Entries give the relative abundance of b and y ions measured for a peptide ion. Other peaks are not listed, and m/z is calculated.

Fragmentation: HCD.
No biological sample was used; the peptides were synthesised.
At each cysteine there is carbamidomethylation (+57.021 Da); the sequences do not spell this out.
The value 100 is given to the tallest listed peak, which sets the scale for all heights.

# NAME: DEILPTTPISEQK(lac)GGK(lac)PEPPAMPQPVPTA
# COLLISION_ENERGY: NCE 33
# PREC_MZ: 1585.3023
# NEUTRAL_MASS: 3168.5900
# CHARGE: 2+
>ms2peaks
288.155 | 100.0 [y3]
358.161 | 28.7 [b3]
471.245 | 23.2 [b4]
484.277 | 45.2 [y5]
709.388 | 34.7 [y7]
1105.571 | 65.3 [y11]
1301.657 | 24.5 [y24 2+]
1331.666 | 22.4 [y13]

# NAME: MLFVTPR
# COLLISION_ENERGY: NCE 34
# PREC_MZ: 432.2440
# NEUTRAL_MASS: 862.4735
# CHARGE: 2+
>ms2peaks
175.119 | 100.0 [y1]
272.172 | 4.9 [y2]
373.219 | 7.8 [y3]
392.200 | 3.7 [b3]
472.288 | 8.3 [y4]
619.356 | 39.4 [y5]
732.440 | 8.5 [y6]

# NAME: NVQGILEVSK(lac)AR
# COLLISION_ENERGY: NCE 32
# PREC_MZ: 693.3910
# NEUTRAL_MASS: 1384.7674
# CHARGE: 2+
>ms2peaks
175.119 | 55.3 [y1]
214.119 | 100.0 [b2]
246.156 | 50.5 [y2]
342.177 | 23.6 [b3]
399.199 | 17.9 [b4]
437.753 | 2.4 [y7 2+]
446.272 | 7.8 [y3]
512.283 | 5.9 [b5]
533.304 | 24.2 [y4]
570.817 | 2.5 [b10 2+]
586.835 | 3.1 [y10 2+]
625.367 | 1.8 [b6]
632.373 | 45.1 [y5]
754.409 | 1.3 [b7]
761.415 | 52.8 [y6]
874.499 | 98.5 [y7]
987.583 | 16.6 [y8]
1044.605 | 63.0 [y9]
1172.663 | 44.5 [y10]
1211.663 | 1.2 [b11]

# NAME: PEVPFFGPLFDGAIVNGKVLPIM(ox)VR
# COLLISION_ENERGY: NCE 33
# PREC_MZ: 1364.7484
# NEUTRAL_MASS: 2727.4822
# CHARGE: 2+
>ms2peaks
175.119 | 9.1 [y1]
227.103 | 100.0 [b2]
326.171 | 3.2 [b3]
570.292 | 3.2 [b5]
717.361 | 3.7 [b6]
774.382 | 16.8 [b7]
871.435 | 18.6 [b8]
1303.636 | 3.5 [b12]

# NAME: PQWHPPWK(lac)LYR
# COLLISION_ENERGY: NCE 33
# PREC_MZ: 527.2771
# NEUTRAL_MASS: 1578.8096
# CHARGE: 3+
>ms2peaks
175.119 | 16.4 [y1]
226.119 | 28.6 [b2]
275.132 | 3.7 [b4 2+]
338.182 | 7.5 [y2]
412.198 | 15.9 [b3]
451.266 | 14.7 [y3]
467.761 | 35.0 [y6 2+]
516.287 | 85.7 [y7 2+]
549.257 | 18.9 [b4]
584.817 | 7.9 [y8 2+]
651.382 | 17.8 [y4]
677.856 | 1.7 [y9 2+]
741.886 | 2.8 [y10 2+]
837.462 | 22.8 [y5]
934.515 | 54.5 [y6]
1031.567 | 100.0 [y7]
1168.626 | 6.6 [y8]